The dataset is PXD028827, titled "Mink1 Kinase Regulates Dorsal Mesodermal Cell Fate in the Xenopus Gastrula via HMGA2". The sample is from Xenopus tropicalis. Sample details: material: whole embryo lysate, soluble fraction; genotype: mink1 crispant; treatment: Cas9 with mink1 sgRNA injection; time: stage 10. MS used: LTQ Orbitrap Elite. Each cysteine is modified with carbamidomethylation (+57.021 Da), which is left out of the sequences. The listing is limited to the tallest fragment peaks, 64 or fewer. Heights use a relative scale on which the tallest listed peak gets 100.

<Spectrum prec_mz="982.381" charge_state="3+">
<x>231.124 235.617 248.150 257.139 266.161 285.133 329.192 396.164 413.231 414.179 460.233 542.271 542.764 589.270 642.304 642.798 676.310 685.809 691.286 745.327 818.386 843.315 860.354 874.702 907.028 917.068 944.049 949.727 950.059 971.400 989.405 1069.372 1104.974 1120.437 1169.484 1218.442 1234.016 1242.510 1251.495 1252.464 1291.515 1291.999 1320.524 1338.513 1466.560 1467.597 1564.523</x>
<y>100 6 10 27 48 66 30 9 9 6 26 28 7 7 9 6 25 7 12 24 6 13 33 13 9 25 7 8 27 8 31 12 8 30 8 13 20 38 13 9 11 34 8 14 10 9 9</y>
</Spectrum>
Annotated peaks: 329.19 = y3 +GPR | 460.23 = y4 +M | 589.27 = y5 +E | 676.31 = y6 +S | 843.32 = y7 +S[Phospho] | 1218.44 = y10 +MED | 1564.52 = y14 | 266.16 = b2 +KH | 413.23 = b3 +F | 542.27 = b4 +E | 691.29 = b12++ | 745.33 = y7-H3PO4 | 860.35 = y8-H3PO4 | 989.41 = y9-H3PO4 | 1069.37 = y9-H2O | 1120.44 = y10-H3PO4 | 1251.50 = y11-H3PO4 | 1338.51 = y12-H3PO4 | 1466.56 = y14-H3PO4 | 1291.52 = y24-H3PO4++ | 248.15 = b2-H2O | 642.30 = b12-H3PO4++ | 949.73 = precursor-H3PO4+++ | 257.14 = int. HF-CO | 285.13 = int. HF | 396.16 = int. HFE-H2O | 414.18 = int. HFE | 642.80 = b12-H3PO4++ 13C
Proposed peptides: {"KHFES[Phospho]TGRASAEGASMMEDS[Phospho]SEMGPR": "40%", "KHFESTGRAS[Phospho]AEGASMMEDS[Phospho]SEMGPR": "35%", "KHFEST[Phospho]GRASAEGASMMEDS[Phospho]SEMGPR": "15%"}
The doubt is over which residue is modified.
Measured neutral mass: 2944.121 Da